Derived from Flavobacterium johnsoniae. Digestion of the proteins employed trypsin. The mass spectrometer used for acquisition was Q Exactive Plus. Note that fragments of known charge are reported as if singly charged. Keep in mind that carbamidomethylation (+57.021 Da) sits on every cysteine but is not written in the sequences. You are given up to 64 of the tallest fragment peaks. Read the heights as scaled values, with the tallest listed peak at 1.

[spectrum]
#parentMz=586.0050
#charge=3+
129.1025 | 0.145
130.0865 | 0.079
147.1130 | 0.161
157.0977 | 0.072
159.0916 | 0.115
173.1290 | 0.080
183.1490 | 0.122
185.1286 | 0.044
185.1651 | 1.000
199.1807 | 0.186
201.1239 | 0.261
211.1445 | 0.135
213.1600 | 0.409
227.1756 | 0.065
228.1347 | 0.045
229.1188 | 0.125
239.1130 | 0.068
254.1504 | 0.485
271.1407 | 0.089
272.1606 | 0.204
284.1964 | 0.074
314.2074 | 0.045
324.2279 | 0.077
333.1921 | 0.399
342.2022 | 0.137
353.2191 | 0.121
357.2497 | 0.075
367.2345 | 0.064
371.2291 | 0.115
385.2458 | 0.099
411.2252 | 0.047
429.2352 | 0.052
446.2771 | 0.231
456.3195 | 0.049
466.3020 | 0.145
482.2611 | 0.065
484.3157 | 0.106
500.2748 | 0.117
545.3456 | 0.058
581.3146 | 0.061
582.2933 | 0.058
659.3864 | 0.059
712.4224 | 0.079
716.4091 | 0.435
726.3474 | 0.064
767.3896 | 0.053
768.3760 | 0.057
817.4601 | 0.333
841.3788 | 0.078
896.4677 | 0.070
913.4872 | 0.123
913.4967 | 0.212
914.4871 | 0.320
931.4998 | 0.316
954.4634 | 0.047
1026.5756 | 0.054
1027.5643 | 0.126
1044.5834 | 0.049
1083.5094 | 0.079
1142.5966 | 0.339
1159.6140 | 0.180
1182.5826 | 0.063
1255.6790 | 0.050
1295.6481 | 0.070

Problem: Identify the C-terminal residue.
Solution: Lysine (K).

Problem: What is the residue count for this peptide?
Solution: Residue count: 16.

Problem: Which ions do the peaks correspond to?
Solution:
- 147.1130: y1+ +K
- 333.1921: y2+ +W
- 446.2771: y3+ +L
- 545.3456: y4+ +V
- 659.3864: y5+ +N
- 716.4091: y6+ +G
- 817.4601: y7+ +T
- 931.4998: y8+ +N
- 1044.5834: y9+ +L
- 1159.6140: y10+ +D
- 213.1600: b2+ +VI
- 284.1964: b3+ +A
- 371.2291: b4+ +S
- 484.3157: b5+ +L
- 712.4224: b7+ +ID
- 129.1025: y1-H2O+
- 130.0865: y1-NH3+
- 913.4872: y8-H2O+
- 1026.5756: y9-H2O+
- 1027.5643: y9-NH3+
- 1255.6790: y11-NH3+
- 353.2191: b4-H2O+
- 466.3020: b5-H2O+
- 185.1651: a2+
- 456.3195: a5+
- 173.1290: int SL-CO
- 185.1286: int IA
- 199.1807: int LI-CO
- 201.1239: int SL
- 227.1756: int LI
- 228.1347: int LN
- 229.1188: int ID
- 254.1504: int IAS-H2O
- 271.1407: int GNV
- 272.1606: int IAS
- 314.2074: int SLI
- 342.2022: int LID
- 385.2458: int IASL
- 429.2352: int SLID
- 159.0916: immonium W

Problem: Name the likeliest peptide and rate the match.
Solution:
  VIASLIDLNTGNVLWK - firm

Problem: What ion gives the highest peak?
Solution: m/z 185.1651 corresponds to a2+, i.e. the first 2 residues (VI), charge 1+, minus CO.